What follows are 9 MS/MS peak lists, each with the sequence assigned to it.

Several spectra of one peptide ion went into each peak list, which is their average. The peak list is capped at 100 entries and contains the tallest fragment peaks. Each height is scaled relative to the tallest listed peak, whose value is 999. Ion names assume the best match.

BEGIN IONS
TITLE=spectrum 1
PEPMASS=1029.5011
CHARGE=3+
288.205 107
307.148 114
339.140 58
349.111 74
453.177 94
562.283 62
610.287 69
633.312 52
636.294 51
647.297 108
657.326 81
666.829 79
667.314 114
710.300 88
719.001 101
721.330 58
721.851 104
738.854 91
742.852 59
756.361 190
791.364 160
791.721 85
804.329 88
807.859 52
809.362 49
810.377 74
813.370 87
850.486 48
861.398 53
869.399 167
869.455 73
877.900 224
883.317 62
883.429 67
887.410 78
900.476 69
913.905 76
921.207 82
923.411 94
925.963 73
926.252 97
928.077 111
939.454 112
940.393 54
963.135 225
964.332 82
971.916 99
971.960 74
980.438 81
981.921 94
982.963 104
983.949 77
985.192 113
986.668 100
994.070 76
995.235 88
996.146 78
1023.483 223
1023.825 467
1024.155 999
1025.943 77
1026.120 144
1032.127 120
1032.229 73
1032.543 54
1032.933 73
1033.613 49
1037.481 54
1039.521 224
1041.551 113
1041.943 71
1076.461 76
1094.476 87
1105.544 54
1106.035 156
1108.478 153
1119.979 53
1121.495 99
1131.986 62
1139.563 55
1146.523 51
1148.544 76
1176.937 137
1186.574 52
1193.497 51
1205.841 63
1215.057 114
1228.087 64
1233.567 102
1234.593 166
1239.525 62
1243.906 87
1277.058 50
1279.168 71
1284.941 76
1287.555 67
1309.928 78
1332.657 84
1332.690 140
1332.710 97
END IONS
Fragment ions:
  453.177 b4+
  562.283 y5+
  633.312 y6+
  647.297 b12++
  666.829 y13++
  710.300 b7+
  756.361 b14++
  791.364 y8+
  809.362 b8+
  813.370 b15++
  861.398 y9-NH3+
  869.399 b16-NH3++
  877.900 b16++
  982.963 b18++
  1023.483 prec-H2O+++
  1023.825 prec-NH3+++
  1024.155 prec-NH3+++ isotope
  1039.521 b19++
  1105.544 y11-NH3+
  1139.563 y21++
  1146.523 b11+
  1148.544 b21++
  1332.690 y13+
Proposed peptide: EAHDGSIVSLHFFANEPILMSSAADNSVK
Est. probability: 90%

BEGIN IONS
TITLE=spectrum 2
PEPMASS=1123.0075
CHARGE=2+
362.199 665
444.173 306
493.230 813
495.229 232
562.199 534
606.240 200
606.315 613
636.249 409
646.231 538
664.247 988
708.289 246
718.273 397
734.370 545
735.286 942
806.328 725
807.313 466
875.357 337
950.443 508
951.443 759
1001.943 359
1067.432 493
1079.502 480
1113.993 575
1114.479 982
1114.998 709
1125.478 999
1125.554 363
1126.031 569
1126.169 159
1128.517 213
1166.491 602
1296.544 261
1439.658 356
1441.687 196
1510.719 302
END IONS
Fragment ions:
  362.199 y3+
  444.173 b5+
  493.230 y4+
  606.315 y5+
  636.249 a7+
  646.231 b7-H2O+
  664.247 b7+
  734.370 y6+
  735.286 b8+
  806.328 b9+
  950.443 y8+
  1067.432 b11+
  1079.502 y9+
  1113.993 prec-H2O++
  1114.479 prec-NH3++
  1114.998 prec-NH3++ isotope
  1166.491 b12+
  1439.658 y12+
  1510.719 y13+
Proposed peptide: GADAEGYAANFVESEQIMQSK
Est. probability: 99%

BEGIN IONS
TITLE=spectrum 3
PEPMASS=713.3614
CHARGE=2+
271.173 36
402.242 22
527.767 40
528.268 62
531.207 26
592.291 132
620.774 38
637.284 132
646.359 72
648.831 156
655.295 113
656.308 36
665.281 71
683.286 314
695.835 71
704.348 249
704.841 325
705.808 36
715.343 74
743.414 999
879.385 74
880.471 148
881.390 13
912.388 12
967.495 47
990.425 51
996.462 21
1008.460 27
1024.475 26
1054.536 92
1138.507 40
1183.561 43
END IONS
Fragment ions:
  271.173 y2-NH3+
  402.242 y3+
  527.767 y9++
  592.291 y10++
  646.359 y5+
  648.831 y11++
  655.295 a6+
  656.308 a6+ isotope
  665.281 b6-H2O+
  683.286 b6+
  704.348 prec-H2O++
  704.841 prec-NH3++
  743.414 y6+
  880.471 y7+
  967.495 y8+
  996.462 a9+
  1024.475 b9+
  1054.536 y9+
  1138.507 b10+
  1183.561 y10+
Proposed peptide: ELESSHPMINIR
Est. probability: 99%

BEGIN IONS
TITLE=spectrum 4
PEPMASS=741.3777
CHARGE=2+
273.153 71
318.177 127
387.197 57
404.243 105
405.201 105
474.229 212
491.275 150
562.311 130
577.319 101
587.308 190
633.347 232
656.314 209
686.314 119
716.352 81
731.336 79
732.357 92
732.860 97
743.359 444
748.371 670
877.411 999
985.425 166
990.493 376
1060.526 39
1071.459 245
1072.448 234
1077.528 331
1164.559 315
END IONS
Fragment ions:
  318.177 b3+
  387.197 b4-H2O+
  404.243 y4+
  474.229 b5-H2O+
  491.275 y5+
  562.311 y6+
  587.308 b6-H2O+
  633.347 y7+
  656.314 y13++
  716.352 b7-H2O+
  732.357 prec-H2O++
  732.860 prec-NH3++
  748.371 y8+
  877.411 y9+
  990.493 y10+
  1077.528 y11+
  1164.559 y12+
Proposed peptide: GIFSSIEN(deam)AASSVAK
Est. probability: 99%

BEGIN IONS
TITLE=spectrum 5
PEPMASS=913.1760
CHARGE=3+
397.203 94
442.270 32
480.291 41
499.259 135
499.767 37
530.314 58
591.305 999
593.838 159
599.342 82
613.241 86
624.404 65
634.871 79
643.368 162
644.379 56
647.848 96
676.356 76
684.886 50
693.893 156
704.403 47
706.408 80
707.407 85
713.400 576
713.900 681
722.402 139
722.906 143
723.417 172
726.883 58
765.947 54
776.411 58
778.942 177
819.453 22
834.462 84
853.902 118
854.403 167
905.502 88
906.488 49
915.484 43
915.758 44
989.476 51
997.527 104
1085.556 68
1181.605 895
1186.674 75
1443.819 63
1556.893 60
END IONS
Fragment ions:
  397.203 b4+
  442.270 y4+
  499.259 y9++
  499.767 y9++ isotope
  591.305 y11++
  647.848 y12++
  676.356 y13++
  706.408 b7+
  726.883 y14++
  776.411 y15++
  834.462 b8+
  905.502 b9+
  997.527 y9+
  1181.605 y11+
  1186.674 b12+
  1443.819 b15+
  1556.893 b16+
Proposed peptide: EVPAPLVQAPAIVTGIPSPVEETPGLR
Est. probability: 90%

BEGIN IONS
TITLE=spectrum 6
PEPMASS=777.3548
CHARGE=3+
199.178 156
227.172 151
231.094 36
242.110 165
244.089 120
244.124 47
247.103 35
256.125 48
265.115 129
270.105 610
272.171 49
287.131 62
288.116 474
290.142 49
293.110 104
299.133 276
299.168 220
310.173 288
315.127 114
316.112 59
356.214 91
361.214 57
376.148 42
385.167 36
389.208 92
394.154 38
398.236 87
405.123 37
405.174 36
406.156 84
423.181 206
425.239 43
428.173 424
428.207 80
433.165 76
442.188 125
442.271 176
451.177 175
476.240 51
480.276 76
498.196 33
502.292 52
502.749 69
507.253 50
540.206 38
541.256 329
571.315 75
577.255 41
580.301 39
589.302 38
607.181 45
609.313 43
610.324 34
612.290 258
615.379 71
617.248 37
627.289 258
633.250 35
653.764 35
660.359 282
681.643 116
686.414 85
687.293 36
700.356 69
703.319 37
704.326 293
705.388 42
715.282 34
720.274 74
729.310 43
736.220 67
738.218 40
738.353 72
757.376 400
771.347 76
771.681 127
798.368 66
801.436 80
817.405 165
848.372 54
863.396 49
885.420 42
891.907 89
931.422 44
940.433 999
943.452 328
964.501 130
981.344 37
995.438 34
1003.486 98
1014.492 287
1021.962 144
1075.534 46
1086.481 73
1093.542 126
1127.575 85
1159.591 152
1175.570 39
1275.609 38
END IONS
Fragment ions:
  256.125 PGT internal
  270.105 b3-H2O+
  288.116 b3+
  310.173 y2+
  316.112 EEG internal
  376.148 TEY-H2O internal
  394.154 TEY internal
  406.156 FEE internal
  423.181 a4+
  433.165 b4-H2O+
  442.188 PGTGE internal
  451.177 b4+
  480.276 y4+
  609.313 y5+
  610.324 y5+ isotope
  681.643 y17+++
  738.353 y6+
  771.347 prec-H2O+++
  771.681 prec-NH3+++
  863.396 y14++
  885.420 y7+
  891.907 y15++
  931.422 y16-H2O++
  940.433 y16++
  1014.492 y8-H2O+
  1021.962 y17++
  1086.481 y18++
  1275.609 y10+
Proposed peptide: GTEYPGTGEYDKFFEEGIYK
Est. probability: 99%

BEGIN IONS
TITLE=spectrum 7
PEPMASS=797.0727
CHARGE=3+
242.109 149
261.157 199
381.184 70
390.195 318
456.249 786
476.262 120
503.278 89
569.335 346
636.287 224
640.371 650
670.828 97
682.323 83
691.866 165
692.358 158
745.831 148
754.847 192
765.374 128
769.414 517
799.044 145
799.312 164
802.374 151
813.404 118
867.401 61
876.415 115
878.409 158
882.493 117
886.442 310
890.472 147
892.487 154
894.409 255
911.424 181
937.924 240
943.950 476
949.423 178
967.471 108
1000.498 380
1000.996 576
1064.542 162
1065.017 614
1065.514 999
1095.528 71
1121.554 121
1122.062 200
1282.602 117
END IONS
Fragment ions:
  261.157 b2+
  390.195 b3+
  456.249 y4+
  503.278 b4+
  569.335 y5+
  640.371 y6+
  691.866 y12++
  692.358 y12++ isotope
  745.831 b12-NH3++
  765.374 b6+
  769.414 y7+
  802.374 b13-NH3++
  882.493 y8+
  886.442 y15++
  943.950 y16++
  967.471 b16++
  1000.498 y17++
  1000.996 y17++ isotope
  1065.017 y18++
  1065.514 y18++ isotope
  1121.554 y19++
  1122.062 y19++ isotope
Proposed peptide: FLELDFNQQKDELEALPSPR
Est. probability: 99%

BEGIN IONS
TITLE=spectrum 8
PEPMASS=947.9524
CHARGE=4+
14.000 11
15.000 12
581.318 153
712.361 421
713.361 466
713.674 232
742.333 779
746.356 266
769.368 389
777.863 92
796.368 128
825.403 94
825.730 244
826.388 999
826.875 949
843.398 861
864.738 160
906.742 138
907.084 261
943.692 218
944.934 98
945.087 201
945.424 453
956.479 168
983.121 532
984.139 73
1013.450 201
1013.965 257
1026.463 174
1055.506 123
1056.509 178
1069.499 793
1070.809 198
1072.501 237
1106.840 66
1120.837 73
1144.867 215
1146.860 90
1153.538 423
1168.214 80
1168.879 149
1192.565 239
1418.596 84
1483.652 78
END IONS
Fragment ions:
  581.318 y5+
  712.361 y6+
  713.361 b19+++
  742.333 y13++
  769.368 b21+++
  777.863 y14++
  825.403 b23+++
  825.730 b23+++ isotope
  826.388 y15++
  843.398 y7+
  906.742 b25+++
  907.084 b25+++ isotope
  943.692 prec-NH3++++
  945.087 b26+++
  945.424 b26+++ isotope
  956.479 y8+
  1026.463 b28+++
  1056.509 b11+
  1069.499 b19++
  1106.840 y28+++
  1153.538 b21++
  1168.214 y30+++
  1192.565 y21++
  1483.652 y13+
Proposed peptide: GSAAAIVDHAYYWPHFTHIPAPADEDIMMFTVSK
Est. probability: 90%

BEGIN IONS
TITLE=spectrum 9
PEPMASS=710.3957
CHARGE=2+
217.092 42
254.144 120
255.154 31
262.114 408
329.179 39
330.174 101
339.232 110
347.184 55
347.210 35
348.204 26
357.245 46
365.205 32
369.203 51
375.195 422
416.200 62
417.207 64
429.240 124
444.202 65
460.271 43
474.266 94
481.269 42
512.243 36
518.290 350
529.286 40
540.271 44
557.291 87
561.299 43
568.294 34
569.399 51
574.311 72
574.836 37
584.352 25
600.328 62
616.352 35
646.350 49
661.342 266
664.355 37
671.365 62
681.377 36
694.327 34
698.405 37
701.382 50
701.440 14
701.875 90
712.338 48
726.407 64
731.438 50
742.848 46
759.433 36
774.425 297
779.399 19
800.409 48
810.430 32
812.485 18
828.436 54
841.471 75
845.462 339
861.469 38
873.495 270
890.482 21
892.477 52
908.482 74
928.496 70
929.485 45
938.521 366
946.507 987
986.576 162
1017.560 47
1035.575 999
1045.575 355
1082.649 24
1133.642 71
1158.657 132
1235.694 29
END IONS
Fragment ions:
  262.114 b2+
  329.179 y3-H2O+
  347.184 y3+
  375.195 b3+
  444.202 SNIE internal
  460.271 y4+
  474.266 b4+
  574.311 y5+
  646.350 b6+
  661.342 y6+
  701.382 prec-H2O++
  701.875 prec-NH3++
  731.438 a7+
  759.433 b7+
  774.425 y7+
  845.462 y8+
  928.496 y9-H2O+
  929.485 y9-NH3+
  946.507 y9+
  1045.575 y10+
  1158.657 y11+
Proposed peptide: FNLVTALSNIEAK
Est. probability: 99%

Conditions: Taxon: Zea mays. Fragmented by CID.